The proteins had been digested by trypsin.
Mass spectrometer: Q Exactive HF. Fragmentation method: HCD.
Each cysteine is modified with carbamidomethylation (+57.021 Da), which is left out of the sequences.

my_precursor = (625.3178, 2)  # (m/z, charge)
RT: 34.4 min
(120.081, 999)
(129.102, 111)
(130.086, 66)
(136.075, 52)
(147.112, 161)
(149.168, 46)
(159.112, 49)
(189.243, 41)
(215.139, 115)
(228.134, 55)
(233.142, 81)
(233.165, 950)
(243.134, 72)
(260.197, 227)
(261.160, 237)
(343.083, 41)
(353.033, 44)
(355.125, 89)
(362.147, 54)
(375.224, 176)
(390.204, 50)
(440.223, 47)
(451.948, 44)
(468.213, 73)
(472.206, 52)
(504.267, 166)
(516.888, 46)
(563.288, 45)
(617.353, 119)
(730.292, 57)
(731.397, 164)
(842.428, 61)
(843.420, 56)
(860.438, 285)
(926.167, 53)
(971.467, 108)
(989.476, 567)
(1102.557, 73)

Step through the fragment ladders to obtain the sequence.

The precursor is at m/z 625.3178, its charge is 2+, and its neutral mass is 1248.621 Da.

The y series is read from the C-terminus and starts from water plus a proton (19.018):
y1 147.112: +128.094 = K
y2 260.197: +113.085 = L/I
y3 375.224: +115.027 = D
y4 504.267: +129.043 = E
y5 617.353: +113.086 = L/I
y6 731.397: +114.044 = N
y7 860.438: +129.041 = E
y8 989.476: +129.038 = E
y9 1102.557: +113.081 = L/I
Last y ion to MH+: 147.07 = F

b series read N-terminus first; origin at a proton (1.007):
b2 261.160: +260.153 = a gap (could be F + L/I, in either order)
b3 390.204: +129.044 = E

Match: FLEENLEDLK, calculated mass 1248.624 Da. These steps cannot tell L from I.

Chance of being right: 0.99
Fragment matches: y1 at 147.112 | y2 at 260.197 | y3 at 375.224 | y4 at 504.267 | y5 at 617.353 | y6 at 731.397 | y7 at 860.438 | y8 at 989.476 | y9 at 1102.557 | b2 at 261.160 | b3 at 390.204 | y1-H2O at 129.102 | y1-NH3 at 130.086 | y7-H2O at 842.428 | y7-NH3 at 843.420 | y8-H2O at 971.467 | a2 at 233.165 | int(LE-CO) at 215.139 | int(NL) at 228.134 | int(LE) at 243.134 | int(NLED) at 472.206 | immonium F at 120.081